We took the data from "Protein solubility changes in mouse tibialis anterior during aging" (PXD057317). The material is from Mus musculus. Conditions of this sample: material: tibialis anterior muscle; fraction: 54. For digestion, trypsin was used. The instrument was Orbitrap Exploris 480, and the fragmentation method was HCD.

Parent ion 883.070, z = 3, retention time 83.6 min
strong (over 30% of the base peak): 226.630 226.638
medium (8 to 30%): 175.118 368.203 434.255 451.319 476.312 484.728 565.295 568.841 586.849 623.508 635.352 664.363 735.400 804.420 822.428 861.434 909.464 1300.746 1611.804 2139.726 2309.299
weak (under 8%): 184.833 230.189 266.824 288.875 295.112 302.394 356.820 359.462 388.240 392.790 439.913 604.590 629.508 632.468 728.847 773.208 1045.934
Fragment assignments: y1+ = 175.118; b1+ = 434.255; b2+ = 565.295; y5+ = 635.352; b3+ = 664.363; b4+ = 735.400; b5-H2O+ = 804.420; b5+ = 822.428; b6+ = 909.464
Ranked matches:
1) (tmtpro)-EMVASSQEM(ox)GQDFDHVTM(ox)LR: strong
Molecular formula: C103[13C]7H176N28[15N]2O39S3 | Theoretical neutral mass: 2646.2049 Da | Matched intensity: 22%